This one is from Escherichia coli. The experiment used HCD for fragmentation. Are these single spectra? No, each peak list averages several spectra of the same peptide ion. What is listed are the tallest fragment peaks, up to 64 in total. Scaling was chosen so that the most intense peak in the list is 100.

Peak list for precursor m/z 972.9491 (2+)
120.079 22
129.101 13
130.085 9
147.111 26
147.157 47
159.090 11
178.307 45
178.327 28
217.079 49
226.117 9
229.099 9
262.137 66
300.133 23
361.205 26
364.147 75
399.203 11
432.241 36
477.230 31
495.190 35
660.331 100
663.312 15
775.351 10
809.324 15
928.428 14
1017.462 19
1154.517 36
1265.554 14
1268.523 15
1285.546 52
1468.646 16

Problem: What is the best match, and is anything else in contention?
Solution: SEFLWQHNQDPMAVDK
Conf.: 99%
Other possibilities: none close

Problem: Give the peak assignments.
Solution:
| m/z | ion |
|---|---|
| 147.11 | y1 |
| 262.14 | y2 |
| 361.21 | y3 |
| 432.24 | y4 |
| 660.33 | y6 |
| 775.35 | y7 |
| 1017.46 | y9 |
| 1154.52 | y10 |
| 1468.65 | y12 |
| 217.08 | b2 |
| 364.15 | b3 |
| 477.23 | b4 |
| 663.31 | b5 |
| 928.43 | b7 |
| 1285.55 | b10 |
| 129.10 | y1-H2O |
| 130.09 | y1-NH3 |
| 1265.55 | y11-NH3 |
| 1268.52 | b10-NH3 |
| 229.10 | PM internal |
| 300.13 | PMA internal |
| 399.20 | PMAV internal |
| 495.19 | HNQD internal |
| 120.08 | immonium F |
| 159.09 | immonium W |

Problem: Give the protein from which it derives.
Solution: Transaldolase B (talB, P0A870), residues 279 to 294.